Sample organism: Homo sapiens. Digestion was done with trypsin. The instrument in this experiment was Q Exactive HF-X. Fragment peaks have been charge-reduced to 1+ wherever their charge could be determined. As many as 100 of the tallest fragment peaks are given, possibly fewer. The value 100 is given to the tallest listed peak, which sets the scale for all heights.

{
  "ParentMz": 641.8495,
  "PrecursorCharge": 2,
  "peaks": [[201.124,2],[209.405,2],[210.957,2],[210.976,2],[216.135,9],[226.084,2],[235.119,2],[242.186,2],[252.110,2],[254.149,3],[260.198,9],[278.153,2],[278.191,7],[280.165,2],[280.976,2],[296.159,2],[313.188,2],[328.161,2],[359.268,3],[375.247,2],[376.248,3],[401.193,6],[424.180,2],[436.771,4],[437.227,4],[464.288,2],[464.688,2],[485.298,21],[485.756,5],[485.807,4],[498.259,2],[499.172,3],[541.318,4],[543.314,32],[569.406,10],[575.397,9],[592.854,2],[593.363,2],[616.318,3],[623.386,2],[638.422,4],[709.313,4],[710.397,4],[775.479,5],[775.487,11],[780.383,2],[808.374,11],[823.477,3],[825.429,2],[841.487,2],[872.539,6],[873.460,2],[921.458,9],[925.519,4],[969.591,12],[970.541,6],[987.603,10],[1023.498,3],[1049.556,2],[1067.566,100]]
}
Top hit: SKPPHS(ph)PLVLK - very high, 99%
Mods: phosphorylation on S6
Chemical formula: C56H96N15O17P
Precursor mass error: -0.1 ppm
Matched intensity: 58%
Cleavages seen: 6 of 10
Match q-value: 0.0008
Protein's organism: Homo sapiens
What each peak is:
216.135 b2
235.119 internal PH
242.186 y2-H2O
260.198 y2
296.159 b3-NH3
313.188 b3
359.268 y3
436.771 y8-H3PO4++
437.227 y7++
485.298 y9-H3PO4++
485.756 y8++
499.172 internal PPHS(ph)
569.406 y5
592.854 parent-H3PO4++
616.318 b6-H3PO4
638.422 y6-H3PO4
709.313 internal PPHS(ph)PL
775.479 y7-H3PO4
872.539 y8-H3PO4
873.460 y7
925.519 b9-H3PO4
969.591 y9-H3PO4
1023.498 b9
1049.556 y9-H2O
1067.566 y9